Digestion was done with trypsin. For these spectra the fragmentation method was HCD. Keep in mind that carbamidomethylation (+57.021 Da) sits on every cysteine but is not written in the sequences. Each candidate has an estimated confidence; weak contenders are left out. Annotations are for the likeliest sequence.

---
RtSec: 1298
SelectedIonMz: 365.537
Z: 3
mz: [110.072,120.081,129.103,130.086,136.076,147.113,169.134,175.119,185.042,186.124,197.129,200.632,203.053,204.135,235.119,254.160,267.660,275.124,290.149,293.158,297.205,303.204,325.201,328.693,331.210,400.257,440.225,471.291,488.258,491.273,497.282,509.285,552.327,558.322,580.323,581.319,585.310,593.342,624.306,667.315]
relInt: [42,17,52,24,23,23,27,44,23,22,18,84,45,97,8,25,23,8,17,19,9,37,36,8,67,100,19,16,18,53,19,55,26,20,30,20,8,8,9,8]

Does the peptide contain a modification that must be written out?
None to report.

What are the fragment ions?
y1 147.113, y2 204.135, y3 303.204, y4 400.257, y4++ 200.632, y5 471.291, y6 558.322, b4 440.225, b6 624.306, y1-H2O 129.103, y1-NH3 130.086, y2-H2O 186.124, internal PRAPS 509.285, internal PRAPSA 580.323

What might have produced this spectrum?
* DPRAPSAPVGK, confident

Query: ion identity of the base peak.
The identity of the m/z 400.257 peak is y4: the last 4 residues (PVGK), charge 1+.